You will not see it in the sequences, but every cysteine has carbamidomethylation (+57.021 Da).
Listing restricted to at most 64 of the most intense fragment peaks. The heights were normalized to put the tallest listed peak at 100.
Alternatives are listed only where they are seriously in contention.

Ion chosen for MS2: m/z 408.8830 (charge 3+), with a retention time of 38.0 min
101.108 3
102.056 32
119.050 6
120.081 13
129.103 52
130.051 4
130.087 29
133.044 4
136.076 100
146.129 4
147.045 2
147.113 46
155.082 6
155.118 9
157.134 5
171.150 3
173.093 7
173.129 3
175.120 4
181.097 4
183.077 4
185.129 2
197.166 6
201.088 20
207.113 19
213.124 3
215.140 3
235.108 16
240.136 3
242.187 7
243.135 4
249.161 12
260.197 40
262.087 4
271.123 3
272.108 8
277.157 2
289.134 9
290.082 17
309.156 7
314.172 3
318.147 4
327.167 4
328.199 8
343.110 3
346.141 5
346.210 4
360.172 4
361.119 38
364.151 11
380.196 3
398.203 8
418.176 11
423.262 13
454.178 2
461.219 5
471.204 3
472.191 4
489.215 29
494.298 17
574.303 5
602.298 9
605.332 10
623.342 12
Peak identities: {"y(1) +K": 147.113, "y(2) +L": 260.197, "y(3) +Y": 423.262, "y(4) +A": 494.298, "y(5) +E": 623.342, "b(2) +KC": 289.134, "b(3) +E": 418.176, "b(4) +A": 489.215, "b(5) +L": 602.298, "y(1)-H2O": 129.103, "y(1)-NH3": 130.087, "y(2)-H2O": 242.187, "y(5)-H2O": 605.332, "b(2)-H2O": 271.123, "b(2)-NH3": 272.108, "b(4)-H2O": 471.204, "b(4)-NH3": 472.191, "a(1)": 101.108, "a(4)": 461.219, "a(5)": 574.303, "internal-AL-CO": 157.134, "internal-EA-CO": 173.093, "internal-EA-H2O": 183.077, "internal-AL": 185.129, "internal-EA": 201.088, "internal-AY-CO": 207.113, "internal-LE-CO": 215.140, "internal-AY": 235.108, "internal-LE": 243.135, "internal-YL-CO": 249.161, "internal-CE-CO": 262.087, "internal-YL": 277.157, "internal-CE": 290.082, "internal-EAL": 314.172, "internal-CEA-H2O": 343.110, "internal-EAY-H2O": 346.141, "internal-CEA": 361.119, "internal-EAY": 364.151, "E immonium": 102.056, "C(cam) immonium": 133.044, "Y immonium": 136.076}
Top hit: KCEALEAYLK (prob. 0.99)
Calculated monoisotopic mass: 1223.6220 Da | Intensity explained: 85% | Cleavages seen: 8 of 9 | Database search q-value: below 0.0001 | Protein: ArgE/DapE family peptidase (HMPREF9195_02074, A0AA87TE75) | Residues the ladder does not order: K1-C2

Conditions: Sample conditions: material: cell pellet. The proteins underwent trypsin digestion. What were the spectra measured on? Q Exactive.